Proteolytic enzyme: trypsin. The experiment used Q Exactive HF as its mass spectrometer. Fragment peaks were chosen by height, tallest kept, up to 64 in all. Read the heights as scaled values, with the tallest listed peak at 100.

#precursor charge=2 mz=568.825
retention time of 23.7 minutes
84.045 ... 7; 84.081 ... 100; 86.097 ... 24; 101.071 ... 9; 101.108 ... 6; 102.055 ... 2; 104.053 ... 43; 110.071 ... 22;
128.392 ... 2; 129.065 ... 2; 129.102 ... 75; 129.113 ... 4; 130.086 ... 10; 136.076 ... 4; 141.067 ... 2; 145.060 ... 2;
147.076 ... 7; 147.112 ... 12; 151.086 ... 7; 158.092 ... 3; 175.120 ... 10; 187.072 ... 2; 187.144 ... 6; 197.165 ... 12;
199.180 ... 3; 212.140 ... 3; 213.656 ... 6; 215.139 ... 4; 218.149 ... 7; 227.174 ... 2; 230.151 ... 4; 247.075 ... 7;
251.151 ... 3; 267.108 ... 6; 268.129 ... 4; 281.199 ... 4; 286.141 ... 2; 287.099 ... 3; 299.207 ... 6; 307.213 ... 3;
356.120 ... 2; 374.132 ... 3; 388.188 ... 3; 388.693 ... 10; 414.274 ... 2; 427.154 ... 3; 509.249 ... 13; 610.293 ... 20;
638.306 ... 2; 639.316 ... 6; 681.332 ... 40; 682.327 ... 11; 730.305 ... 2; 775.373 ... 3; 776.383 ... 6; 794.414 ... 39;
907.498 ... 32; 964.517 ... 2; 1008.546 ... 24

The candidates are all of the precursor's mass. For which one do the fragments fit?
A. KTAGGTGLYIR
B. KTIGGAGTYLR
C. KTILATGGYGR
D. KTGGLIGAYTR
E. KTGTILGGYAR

C

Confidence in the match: 99%
Ion assignments:
ion	m/z
imm. K-NH3	84.081
imm. L/I	86.097
a1	101.108
imm. R	129.113
imm. Y	136.076
y1-NH3	158.092
y1	175.120
b2-H2O	212.140
b2	230.151
y5	509.249
y6	610.293
y7	681.332
y8	794.414
y9	907.498
y10	1008.546